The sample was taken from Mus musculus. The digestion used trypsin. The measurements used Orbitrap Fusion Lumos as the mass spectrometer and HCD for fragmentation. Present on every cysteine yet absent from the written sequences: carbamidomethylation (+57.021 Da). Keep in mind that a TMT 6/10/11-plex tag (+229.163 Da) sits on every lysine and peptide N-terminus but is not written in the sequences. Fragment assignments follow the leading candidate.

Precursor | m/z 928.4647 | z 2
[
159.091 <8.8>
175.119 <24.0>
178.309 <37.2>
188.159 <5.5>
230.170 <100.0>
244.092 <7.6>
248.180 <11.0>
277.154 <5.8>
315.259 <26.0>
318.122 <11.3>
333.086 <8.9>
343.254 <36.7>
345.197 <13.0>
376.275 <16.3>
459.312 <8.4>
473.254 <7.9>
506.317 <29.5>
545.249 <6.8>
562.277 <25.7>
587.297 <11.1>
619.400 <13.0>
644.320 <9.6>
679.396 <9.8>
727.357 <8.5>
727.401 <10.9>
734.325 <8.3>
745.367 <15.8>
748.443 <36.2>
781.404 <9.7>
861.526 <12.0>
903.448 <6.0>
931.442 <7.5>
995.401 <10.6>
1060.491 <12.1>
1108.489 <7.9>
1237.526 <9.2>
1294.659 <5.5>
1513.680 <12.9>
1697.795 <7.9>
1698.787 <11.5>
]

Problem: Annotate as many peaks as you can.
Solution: 175.119 -> y1 +R | 562.277 -> y4 +QVC | 734.325 -> y6 +GD | 995.401 -> y8 +TC | 1108.489 -> y9 +L | 1237.526 -> y10 +E | 1513.680 -> y12 +YL | 343.254 -> b1 +L | 506.317 -> b2 +Y | 619.400 -> b3 +L | 748.443 -> b4 +E | 861.526 -> b5 +L | 1294.659 -> b9 | 318.122 -> y2-NH3 | 545.249 -> y4-NH3 | 315.259 -> a1 | 244.092 -> internal DQ | 277.154 -> internal YL | 333.086 -> internal CGD | 230.170 -> cleaved tag

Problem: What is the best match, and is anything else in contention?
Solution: LYLELTCGDQVCR (near certain, 99%)

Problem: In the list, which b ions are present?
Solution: b1, b2, b3, b4, b5 and b9.